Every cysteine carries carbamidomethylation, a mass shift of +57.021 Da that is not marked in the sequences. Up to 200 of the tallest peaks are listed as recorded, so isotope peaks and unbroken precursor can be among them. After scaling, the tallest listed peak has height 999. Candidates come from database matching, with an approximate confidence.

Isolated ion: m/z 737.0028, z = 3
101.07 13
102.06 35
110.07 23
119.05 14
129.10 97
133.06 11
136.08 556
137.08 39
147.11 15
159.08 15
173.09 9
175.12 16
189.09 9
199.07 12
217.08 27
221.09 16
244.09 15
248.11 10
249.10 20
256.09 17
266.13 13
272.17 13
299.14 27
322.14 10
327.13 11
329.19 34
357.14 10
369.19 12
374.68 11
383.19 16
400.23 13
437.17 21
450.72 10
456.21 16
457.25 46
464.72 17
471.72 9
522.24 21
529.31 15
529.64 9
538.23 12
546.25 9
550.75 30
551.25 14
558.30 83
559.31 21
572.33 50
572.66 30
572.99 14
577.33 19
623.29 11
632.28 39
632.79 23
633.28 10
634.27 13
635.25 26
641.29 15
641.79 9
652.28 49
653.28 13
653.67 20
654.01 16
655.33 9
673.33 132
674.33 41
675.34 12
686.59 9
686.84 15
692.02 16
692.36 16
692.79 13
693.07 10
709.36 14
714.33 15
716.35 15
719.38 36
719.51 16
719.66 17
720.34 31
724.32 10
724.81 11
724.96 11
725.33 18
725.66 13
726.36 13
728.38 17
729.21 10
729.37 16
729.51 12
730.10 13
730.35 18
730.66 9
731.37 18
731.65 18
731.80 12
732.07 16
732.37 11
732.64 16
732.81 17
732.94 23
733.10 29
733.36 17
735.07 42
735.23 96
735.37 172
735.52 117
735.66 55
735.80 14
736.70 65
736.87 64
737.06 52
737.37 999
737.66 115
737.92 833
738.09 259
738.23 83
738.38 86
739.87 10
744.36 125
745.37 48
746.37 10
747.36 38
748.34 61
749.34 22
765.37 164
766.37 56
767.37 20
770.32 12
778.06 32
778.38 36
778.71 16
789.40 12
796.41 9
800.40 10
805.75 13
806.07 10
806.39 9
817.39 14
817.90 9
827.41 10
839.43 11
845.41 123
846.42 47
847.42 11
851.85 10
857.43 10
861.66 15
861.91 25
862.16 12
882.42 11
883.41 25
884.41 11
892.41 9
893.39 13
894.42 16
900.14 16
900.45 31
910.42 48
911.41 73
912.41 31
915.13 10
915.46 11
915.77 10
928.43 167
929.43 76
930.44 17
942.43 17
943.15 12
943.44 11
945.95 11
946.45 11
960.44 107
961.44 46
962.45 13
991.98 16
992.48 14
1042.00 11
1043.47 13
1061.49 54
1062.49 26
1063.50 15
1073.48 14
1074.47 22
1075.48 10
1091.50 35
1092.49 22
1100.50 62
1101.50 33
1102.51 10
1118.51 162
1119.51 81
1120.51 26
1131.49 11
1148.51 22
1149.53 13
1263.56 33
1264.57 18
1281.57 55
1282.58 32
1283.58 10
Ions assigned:
175.12 → y1
272.17 → y2
329.19 → y3
400.23 → y4
457.25 → y5
558.30 → y6
673.33 → y7
744.36 → y8
845.41 → y9
960.44 → y10
1061.49 → y11
1118.51 → y12
1281.57 → y13
641.29 → y13²⁺
266.13 → b2
652.28 → b7
765.37 → b8
383.19 → b8²⁺
928.43 → b9
464.72 → b9²⁺
1091.50 → b10
546.25 → b10²⁺
1148.51 → b11
726.36 → y8-H2O
827.41 → y9-H2O
942.43 → y10-H2O
471.72 → y10-H2O²⁺
1043.47 → y11-H2O
522.24 → y11-H2O²⁺
1100.50 → y12-H2O
550.75 → y12-H2O²⁺
1263.56 → y13-H2O
632.28 → y13-H2O²⁺
248.11 → b2-H2O
249.10 → b2-NH3
634.27 → b7-H2O
635.25 → b7-NH3
747.36 → b8-H2O
748.34 → b8-NH3
374.68 → b8-NH3²⁺
910.42 → b9-H2O
911.41 → b9-NH3
456.21 → b9-NH3²⁺
1073.48 → b10-H2O
1074.47 → b10-NH3
1131.49 → b11-NH3
724.32 → b14-H2O²⁺
724.81 → b14-NH3²⁺
101.07 → a1
737.37 → a8
1063.50 → a10
1120.51 → a11
159.08 → TG internal
173.09 → TA internal
189.09 → TD-CO internal
199.07 → TD-H2O internal
217.08 → TD internal
221.09 → YG internal
299.14 → YY-CO internal
322.14 → YGT internal
327.13 → YY internal
437.17 → YGTD internal
110.07 → imm H
136.08 → imm Y
137.08 → imm Y iso1
551.25 → y12-H2O²⁺ iso1
559.31 → y6 iso1
632.79 → y13-H2O²⁺ iso1
633.28 → y13-H2O²⁺ iso2
641.79 → y13²⁺ iso1
653.28 → b7 iso1
674.33 → y7 iso1
675.34 → y7 iso2
745.37 → y8 iso1
746.37 → y8 iso2
749.34 → b8-NH3 iso1
766.37 → b8 iso1
767.37 → b8 iso2
846.42 → y9 iso1
847.42 → y9 iso2
912.41 → b9-NH3 iso1
929.43 → b9 iso1
930.44 → b9 iso2
943.44 → y10-H2O iso1
961.44 → y10 iso1
962.45 → y10 iso2
1062.49 → y11 iso1
1101.50 → y12-H2O iso1
1102.51 → y12-H2O iso2
1119.51 → y12 iso1
1264.57 → y13-H2O iso1
1282.58 → y13 iso1
1283.58 → y13 iso2
Best match: QHGNTGGLYYGTDTADTGAGPR - confident
Modified residues: none
Elemental formula: C92H137N29O35
Monoisotopic mass: 2207.9832 Da
Explained intensity: 57%
Bond coverage: 16 of 21
Measured neutral mass: 2207.987 Da
Order not shown by the fragments: Q1-H2, G3-G7

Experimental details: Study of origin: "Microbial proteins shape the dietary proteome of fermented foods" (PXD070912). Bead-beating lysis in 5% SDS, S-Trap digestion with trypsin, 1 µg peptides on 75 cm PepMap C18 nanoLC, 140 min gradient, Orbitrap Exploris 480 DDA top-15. Conditions of this sample: material: tempeh; extract: SDS lysate, S-Trap tryptic peptides. Digestion of the proteins employed trypsin. Acquired on Orbitrap Exploris 480 with HCD.